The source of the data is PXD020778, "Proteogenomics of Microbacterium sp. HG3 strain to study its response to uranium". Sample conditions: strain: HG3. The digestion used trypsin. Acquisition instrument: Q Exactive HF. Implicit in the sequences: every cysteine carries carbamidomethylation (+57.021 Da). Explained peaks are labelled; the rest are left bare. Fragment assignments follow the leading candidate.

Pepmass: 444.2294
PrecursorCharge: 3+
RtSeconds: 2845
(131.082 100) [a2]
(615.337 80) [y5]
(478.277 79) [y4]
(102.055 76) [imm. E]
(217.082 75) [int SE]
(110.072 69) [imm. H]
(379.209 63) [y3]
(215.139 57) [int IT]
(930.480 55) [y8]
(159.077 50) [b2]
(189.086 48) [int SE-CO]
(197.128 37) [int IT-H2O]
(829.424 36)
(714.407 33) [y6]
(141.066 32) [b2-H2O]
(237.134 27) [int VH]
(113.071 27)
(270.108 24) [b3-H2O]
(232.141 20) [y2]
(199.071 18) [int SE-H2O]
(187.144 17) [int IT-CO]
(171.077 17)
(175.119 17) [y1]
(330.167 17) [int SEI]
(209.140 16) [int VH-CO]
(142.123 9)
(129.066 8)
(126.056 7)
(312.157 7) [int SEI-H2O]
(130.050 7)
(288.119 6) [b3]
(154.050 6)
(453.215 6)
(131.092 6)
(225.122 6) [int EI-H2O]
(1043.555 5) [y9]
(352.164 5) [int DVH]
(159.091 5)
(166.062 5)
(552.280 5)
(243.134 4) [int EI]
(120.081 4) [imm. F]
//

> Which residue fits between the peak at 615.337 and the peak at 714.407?
Difference 99.070, in line with valine (V) (residue mass 99.068).

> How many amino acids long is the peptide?
Peptide length = 12 residues.

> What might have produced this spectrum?
ASEITDVHVFGR
Confidence: 0.99
Other candidates: nothing close

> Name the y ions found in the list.
y1, y2, y3, y4, y5, y6, y8 and y9.